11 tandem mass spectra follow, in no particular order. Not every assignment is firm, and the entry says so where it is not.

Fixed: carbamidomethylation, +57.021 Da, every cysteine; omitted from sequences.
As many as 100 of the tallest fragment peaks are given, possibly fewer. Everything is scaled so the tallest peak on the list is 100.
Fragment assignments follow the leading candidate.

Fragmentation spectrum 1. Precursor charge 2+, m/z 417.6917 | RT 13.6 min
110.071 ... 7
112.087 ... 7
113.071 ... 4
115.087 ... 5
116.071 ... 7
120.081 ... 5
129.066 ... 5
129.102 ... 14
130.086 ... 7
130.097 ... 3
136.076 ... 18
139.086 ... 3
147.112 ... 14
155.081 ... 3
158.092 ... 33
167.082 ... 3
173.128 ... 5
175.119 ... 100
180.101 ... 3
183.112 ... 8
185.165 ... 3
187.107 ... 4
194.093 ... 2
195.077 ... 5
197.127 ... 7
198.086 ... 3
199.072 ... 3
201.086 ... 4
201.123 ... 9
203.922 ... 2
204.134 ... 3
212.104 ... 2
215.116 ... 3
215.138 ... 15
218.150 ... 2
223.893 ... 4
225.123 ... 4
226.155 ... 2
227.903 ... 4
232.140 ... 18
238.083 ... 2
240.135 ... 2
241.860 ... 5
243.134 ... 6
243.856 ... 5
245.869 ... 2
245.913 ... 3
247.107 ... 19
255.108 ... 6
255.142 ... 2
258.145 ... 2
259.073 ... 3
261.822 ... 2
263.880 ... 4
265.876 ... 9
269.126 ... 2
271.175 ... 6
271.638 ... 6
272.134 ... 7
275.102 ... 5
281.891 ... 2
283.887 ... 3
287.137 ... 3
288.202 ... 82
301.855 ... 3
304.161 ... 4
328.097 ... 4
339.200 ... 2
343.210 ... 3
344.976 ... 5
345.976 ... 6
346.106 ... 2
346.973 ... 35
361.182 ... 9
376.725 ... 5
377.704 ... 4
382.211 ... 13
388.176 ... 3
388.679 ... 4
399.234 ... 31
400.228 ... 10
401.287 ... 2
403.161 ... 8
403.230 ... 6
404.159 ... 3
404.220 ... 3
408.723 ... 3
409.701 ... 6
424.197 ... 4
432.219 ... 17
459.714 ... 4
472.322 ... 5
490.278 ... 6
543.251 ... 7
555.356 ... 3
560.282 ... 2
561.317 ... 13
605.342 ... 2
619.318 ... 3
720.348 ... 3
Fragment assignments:
ion	m/z
y1	175.119
y2	232.140
y3	361.182
y4	432.219
y5	560.282
b2	275.102
b3	403.161
y1-NH3	158.092
y2-NH3	215.116
y5-NH3	543.251
y5-H2O 2+	271.638
a2	247.107
imm R-NH3	112.087
imm Y	136.076
Proposed sequence: (-17.03)-QYQAEGR (0.70) / other (0.30)

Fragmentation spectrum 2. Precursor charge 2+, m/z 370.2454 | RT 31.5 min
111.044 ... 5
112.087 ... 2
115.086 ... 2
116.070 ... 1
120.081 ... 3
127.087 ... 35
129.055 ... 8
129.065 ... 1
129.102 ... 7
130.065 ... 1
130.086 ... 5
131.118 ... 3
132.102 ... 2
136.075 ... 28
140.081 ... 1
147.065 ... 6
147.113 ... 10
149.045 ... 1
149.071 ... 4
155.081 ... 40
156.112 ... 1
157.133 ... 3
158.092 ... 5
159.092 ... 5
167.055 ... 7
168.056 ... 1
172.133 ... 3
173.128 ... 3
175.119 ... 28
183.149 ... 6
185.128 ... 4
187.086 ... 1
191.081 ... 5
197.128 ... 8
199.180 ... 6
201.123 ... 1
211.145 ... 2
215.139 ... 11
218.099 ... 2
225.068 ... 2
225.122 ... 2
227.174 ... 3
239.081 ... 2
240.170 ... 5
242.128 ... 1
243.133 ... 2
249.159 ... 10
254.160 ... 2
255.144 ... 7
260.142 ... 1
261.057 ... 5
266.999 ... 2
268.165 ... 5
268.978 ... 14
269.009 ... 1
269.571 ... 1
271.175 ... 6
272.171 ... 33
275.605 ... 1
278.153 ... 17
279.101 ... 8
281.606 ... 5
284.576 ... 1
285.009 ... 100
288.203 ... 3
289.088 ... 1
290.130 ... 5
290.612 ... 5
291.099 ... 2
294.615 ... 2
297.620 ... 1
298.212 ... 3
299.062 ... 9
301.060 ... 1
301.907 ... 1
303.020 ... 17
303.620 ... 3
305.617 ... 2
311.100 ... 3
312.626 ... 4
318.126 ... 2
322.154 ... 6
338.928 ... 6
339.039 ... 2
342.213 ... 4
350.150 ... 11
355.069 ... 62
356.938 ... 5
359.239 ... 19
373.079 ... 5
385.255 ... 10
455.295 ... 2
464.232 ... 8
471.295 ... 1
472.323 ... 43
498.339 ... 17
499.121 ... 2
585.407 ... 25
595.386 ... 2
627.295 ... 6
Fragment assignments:
ion	m/z
y1	175.119
y2	288.203
y3	359.239
y4	472.323
y5	585.407
b2	155.081
b3	268.165
y1-NH3	158.092
y2-NH3	271.175
y3-NH3	342.213
y4-NH3	455.295
a2	127.087
a3	240.170
int(IIA)	298.212
imm R-NH3	112.087
Proposed sequence: GPIIALR (0.75) / other (0.25)

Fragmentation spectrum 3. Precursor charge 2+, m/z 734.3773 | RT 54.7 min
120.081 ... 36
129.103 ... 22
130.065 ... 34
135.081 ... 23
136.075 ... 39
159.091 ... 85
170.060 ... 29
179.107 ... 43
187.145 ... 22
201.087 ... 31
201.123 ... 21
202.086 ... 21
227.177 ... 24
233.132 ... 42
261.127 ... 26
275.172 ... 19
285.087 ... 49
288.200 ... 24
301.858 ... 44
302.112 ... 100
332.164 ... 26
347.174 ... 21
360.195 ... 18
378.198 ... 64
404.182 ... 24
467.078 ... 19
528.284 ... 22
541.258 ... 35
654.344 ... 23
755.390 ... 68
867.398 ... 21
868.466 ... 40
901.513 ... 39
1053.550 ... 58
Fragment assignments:
ion	m/z
y4	378.198
y5	541.258
y6	654.344
y7	755.390
y8	868.466
y10	1053.550
b2	302.112
y1-H2O	129.103
imm Y	136.075
imm W	159.091
Proposed sequence: WDIGQLTLYSGSK (0.99)
Precursor error: -0.3 ppm

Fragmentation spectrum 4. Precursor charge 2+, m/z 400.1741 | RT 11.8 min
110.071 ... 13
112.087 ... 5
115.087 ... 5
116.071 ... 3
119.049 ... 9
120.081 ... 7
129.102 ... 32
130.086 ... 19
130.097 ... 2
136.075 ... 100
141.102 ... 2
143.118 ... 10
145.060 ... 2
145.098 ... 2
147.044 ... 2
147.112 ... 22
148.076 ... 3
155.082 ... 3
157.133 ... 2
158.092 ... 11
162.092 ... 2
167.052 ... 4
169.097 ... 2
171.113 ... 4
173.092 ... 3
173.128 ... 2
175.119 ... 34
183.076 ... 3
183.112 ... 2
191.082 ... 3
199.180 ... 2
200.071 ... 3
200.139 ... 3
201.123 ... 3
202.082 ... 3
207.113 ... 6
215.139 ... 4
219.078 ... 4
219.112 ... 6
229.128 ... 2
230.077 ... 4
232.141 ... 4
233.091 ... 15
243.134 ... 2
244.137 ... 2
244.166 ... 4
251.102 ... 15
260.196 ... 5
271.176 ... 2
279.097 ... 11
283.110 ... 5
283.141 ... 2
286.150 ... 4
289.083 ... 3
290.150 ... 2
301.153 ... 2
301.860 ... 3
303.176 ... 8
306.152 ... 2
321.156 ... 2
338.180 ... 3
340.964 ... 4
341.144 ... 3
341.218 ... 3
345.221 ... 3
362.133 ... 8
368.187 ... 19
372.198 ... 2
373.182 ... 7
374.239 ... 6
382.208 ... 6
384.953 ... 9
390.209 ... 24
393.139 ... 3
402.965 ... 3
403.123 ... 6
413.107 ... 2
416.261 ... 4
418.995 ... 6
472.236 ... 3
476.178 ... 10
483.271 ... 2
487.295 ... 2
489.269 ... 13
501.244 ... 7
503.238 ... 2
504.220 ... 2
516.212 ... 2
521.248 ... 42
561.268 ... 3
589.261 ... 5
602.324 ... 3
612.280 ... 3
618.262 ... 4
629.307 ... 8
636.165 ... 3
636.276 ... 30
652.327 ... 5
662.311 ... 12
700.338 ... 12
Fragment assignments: no assignments
Proposed sequence: not identified

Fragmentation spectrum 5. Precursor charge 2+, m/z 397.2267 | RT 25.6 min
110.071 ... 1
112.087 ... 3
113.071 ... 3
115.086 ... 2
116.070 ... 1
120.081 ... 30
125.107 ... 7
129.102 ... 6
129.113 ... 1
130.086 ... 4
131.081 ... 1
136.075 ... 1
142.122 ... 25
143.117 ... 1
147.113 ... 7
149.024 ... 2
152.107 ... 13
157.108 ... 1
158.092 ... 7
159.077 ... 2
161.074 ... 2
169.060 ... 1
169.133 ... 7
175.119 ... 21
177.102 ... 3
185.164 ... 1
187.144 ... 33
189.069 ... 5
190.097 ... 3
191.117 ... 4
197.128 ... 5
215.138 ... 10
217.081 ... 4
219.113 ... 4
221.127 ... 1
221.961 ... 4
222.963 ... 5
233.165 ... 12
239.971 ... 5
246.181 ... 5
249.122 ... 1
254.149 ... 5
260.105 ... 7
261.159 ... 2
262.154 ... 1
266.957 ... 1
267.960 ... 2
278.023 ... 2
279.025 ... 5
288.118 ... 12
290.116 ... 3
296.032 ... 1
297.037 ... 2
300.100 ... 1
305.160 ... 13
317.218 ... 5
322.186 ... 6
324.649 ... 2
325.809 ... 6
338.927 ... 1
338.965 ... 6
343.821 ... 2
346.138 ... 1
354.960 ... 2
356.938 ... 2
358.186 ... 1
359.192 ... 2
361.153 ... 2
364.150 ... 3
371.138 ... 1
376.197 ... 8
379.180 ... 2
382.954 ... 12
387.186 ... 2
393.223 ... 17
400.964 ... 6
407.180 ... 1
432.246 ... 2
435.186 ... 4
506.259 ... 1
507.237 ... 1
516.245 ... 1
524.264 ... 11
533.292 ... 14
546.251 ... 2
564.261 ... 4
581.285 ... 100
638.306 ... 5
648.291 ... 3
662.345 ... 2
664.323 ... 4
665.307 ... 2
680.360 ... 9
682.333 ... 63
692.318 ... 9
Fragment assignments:
ion	m/z
y1	147.113
y2	246.181
y3	317.218
y4	432.246
y5	533.292
y6	680.360
b2	261.159
y1-H2O	129.102
y1-NH3	130.086
y6-H2O	662.345
a2	233.165
imm F	120.081
Proposed sequence: LFTDAVK (0.90)
Precursor error: +0.9 ppm

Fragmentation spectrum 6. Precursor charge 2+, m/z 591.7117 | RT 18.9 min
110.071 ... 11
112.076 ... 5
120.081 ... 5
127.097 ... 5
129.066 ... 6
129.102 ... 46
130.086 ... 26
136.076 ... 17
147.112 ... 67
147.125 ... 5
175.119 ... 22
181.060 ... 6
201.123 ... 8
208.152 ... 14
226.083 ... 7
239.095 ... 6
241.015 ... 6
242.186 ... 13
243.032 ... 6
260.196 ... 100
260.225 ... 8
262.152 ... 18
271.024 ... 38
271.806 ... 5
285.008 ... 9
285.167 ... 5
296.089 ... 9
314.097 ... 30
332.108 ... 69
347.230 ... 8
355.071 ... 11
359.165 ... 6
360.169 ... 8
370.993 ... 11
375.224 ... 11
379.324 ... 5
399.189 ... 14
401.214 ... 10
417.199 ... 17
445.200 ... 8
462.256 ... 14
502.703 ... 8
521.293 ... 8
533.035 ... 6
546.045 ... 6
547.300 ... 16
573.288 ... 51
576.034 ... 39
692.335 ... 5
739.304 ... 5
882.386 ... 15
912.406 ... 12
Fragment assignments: no assignments
Proposed sequence: no confident match

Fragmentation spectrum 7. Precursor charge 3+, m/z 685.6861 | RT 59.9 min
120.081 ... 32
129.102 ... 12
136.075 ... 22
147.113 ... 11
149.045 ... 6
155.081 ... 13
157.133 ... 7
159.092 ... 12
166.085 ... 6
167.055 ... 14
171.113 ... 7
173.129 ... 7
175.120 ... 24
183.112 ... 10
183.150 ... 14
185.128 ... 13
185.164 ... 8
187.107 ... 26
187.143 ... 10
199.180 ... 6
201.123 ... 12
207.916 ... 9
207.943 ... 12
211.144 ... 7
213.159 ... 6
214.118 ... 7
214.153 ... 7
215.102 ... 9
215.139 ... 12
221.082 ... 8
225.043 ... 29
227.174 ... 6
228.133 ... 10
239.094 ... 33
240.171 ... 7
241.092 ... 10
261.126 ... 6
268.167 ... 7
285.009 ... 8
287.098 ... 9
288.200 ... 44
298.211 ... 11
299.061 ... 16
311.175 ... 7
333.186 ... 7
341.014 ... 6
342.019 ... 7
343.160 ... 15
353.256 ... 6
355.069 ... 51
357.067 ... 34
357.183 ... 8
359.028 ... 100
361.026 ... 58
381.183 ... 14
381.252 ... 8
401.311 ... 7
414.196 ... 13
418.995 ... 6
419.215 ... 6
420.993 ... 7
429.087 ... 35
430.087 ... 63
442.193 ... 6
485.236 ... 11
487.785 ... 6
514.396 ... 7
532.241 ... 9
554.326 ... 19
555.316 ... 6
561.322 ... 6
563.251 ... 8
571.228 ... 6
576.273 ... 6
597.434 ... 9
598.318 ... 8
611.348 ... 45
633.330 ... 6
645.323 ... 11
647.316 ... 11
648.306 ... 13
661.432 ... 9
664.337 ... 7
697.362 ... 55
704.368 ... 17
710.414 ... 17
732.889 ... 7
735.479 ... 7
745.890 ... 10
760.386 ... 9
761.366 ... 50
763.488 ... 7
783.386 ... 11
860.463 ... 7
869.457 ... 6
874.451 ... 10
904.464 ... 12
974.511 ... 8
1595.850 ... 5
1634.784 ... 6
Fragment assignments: no assignments
Proposed sequence: not identified

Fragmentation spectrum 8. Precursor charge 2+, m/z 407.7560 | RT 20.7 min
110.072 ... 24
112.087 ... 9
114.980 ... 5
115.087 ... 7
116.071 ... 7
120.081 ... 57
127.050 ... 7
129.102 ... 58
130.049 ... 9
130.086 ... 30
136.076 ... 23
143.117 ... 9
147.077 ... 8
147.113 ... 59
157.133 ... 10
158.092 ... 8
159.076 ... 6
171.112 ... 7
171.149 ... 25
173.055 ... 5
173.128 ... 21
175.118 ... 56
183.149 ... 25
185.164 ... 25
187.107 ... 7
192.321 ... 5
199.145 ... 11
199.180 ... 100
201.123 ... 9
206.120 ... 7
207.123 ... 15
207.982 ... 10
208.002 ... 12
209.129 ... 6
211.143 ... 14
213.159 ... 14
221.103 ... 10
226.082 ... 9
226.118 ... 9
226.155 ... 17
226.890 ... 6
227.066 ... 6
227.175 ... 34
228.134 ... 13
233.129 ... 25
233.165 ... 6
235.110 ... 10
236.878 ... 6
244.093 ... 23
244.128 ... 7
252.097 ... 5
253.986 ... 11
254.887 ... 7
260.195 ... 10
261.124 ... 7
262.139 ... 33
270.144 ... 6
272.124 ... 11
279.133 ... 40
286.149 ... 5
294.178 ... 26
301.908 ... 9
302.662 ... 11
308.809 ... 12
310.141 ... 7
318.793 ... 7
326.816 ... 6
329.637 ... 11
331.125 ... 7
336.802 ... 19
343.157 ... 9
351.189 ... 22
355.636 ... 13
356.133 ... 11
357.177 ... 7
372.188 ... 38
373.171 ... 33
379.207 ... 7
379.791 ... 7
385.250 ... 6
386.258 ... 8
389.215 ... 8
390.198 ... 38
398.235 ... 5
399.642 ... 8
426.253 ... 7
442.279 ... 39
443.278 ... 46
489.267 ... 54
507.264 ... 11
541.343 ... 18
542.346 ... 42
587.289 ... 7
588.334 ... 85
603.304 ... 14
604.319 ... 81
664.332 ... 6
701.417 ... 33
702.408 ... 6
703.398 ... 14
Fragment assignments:
ion	m/z
y1	147.113
y2	262.139
y5	489.267
y6	588.334
y7	701.417
b2	227.175
y1-H2O	129.102
y1-NH3	130.086
y2-H2O	244.128
a2	199.180
int(IGG)	228.134
Proposed sequence: IIVIGGDK (0.70) / other (0.30)

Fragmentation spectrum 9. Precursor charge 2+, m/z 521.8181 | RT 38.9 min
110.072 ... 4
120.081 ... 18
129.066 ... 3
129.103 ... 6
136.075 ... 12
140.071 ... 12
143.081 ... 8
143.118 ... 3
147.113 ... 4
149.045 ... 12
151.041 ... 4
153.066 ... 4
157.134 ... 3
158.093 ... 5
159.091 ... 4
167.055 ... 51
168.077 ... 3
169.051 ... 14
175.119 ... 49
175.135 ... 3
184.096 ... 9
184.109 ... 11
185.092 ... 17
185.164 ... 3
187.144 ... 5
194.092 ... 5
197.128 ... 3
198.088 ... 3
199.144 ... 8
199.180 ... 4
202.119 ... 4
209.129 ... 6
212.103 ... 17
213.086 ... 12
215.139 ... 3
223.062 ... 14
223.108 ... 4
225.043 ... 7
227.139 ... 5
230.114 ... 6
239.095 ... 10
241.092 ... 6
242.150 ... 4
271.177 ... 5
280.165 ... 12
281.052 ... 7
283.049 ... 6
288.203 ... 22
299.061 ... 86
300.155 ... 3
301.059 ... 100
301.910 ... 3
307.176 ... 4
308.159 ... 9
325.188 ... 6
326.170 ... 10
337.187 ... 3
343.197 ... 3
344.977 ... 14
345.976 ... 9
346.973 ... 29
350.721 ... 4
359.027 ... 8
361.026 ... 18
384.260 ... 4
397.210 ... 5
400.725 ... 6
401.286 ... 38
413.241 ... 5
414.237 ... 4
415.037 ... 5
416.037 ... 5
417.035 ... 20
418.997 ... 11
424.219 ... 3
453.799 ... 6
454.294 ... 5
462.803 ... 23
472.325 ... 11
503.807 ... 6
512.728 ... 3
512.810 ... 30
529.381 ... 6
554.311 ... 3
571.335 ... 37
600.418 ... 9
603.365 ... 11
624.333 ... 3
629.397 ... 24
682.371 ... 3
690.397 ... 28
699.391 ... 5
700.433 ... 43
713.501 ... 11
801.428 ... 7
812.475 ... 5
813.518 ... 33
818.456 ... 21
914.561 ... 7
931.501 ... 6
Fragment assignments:
ion	m/z
y1	175.119
y2	288.203
y3	401.286
y4	472.325
y6	700.433
y6 2+	350.721
b3	242.150
b4	343.197
y1-NH3	158.093
y2-NH3	271.177
y3-NH3	384.260
b4-H2O	325.188
b7-H2O	624.333
a2	157.134
precursor-H2O 2+	512.810
Proposed sequence: LAGTLDALLR (0.80) / other (0.20)

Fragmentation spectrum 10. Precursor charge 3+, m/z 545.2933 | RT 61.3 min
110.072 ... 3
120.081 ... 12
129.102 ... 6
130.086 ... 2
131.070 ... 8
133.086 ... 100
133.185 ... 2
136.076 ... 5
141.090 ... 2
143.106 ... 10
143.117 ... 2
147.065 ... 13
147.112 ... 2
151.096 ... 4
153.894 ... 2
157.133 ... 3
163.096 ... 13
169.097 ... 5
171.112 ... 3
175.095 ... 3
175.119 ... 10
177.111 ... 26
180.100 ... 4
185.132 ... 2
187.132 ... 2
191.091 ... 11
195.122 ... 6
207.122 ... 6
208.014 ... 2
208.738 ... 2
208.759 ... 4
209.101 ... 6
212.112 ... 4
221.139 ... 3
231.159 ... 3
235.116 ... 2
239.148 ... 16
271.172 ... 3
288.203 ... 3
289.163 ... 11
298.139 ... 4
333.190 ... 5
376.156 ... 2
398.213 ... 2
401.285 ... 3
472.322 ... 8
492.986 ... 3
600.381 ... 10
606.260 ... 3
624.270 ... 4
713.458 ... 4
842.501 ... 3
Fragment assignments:
ion	m/z
y1	175.119
y2	288.203
y3	401.285
y4	472.322
y5	600.381
y6	713.458
y7	842.501
b3	376.156
b5	624.270
y2-NH3	271.172
b5-H2O	606.260
imm F	120.081
Proposed sequence: LM(+15.99)DFTPAELQALLR (0.99)
Precursor error: +2.2 ppm

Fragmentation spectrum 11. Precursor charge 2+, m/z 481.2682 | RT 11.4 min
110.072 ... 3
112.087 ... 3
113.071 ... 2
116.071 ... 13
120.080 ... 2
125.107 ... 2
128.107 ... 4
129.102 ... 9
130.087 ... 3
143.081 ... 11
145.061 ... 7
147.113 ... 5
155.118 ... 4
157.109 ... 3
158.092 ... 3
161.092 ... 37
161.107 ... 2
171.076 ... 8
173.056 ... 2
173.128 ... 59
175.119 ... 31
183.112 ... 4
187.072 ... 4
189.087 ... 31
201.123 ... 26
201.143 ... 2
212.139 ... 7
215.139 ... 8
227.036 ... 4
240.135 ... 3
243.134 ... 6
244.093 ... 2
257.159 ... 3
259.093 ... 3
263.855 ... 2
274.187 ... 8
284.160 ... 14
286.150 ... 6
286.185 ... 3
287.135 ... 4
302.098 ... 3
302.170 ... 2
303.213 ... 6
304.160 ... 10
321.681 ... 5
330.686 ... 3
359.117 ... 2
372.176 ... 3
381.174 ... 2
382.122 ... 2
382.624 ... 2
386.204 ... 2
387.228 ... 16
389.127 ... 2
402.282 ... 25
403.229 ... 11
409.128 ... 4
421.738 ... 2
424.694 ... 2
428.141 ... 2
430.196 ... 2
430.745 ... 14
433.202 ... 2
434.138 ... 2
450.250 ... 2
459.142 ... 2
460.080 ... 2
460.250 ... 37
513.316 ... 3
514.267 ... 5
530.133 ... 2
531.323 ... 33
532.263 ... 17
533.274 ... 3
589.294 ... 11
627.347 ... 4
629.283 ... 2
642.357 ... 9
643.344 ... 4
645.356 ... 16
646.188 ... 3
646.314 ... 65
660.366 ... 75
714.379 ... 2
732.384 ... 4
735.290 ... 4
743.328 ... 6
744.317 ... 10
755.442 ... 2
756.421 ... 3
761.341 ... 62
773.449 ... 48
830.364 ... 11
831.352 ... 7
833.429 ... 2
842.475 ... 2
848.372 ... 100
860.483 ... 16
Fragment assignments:
ion	m/z
y1	147.113
y3	402.282
y4	531.323
y5	660.366
y5 2+	330.686
y6	773.449
y6 2+	387.228
b2	189.087
b3	302.170
y1-H2O	129.102
y1-NH3	130.087
y4-H2O	513.316
y4-H2O 2+	257.159
y5-H2O	642.357
y5-NH3	643.344
y5-H2O 2+	321.681
y6-H2O	755.442
y6-NH3	756.421
b2-H2O	171.076
b3-H2O	284.160
a2	161.092
int(IEE)	372.176
imm R-NH3	112.087
Proposed sequence: STIEERVK (0.55) / TSIEERVK (0.15) / STIEEVRK (0.10) / other (0.20)

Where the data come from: Protease: trypsin. Instrument = Q Exactive; fragmentation = HCD.